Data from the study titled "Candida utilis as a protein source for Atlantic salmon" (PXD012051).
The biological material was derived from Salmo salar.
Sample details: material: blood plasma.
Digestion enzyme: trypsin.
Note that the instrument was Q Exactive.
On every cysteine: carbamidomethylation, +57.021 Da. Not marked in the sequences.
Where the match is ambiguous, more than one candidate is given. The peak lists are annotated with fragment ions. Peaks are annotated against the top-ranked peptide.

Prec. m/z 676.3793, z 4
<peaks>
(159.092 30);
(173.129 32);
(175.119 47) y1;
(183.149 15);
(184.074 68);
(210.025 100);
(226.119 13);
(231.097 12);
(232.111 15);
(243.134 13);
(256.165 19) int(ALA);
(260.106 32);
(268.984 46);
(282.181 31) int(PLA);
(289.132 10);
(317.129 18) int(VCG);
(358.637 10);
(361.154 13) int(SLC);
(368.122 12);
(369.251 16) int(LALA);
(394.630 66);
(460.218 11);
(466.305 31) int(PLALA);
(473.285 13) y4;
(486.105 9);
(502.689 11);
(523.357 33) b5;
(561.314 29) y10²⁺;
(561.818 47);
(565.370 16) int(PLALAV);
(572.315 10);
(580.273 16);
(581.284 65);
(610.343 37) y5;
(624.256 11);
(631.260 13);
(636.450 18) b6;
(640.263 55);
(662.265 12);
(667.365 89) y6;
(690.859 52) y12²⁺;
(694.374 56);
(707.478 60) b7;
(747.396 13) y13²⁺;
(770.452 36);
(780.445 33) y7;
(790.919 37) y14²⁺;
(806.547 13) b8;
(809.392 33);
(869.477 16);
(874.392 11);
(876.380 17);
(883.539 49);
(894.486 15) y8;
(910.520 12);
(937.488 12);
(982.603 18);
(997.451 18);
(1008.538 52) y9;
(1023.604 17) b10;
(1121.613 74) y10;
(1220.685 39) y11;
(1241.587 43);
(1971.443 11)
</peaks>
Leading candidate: KLPLALAVCGVSLCVLNNLGHALNR
Confidence in the match: 99%
Modifications: only the fixed ones
Source protein: Uncharacterized protein zgc:193726 isoform X1 (zgc:193726, A0A1S3N003)
Organism: Salmo salar
Measured neutral mass: 2701.488 Da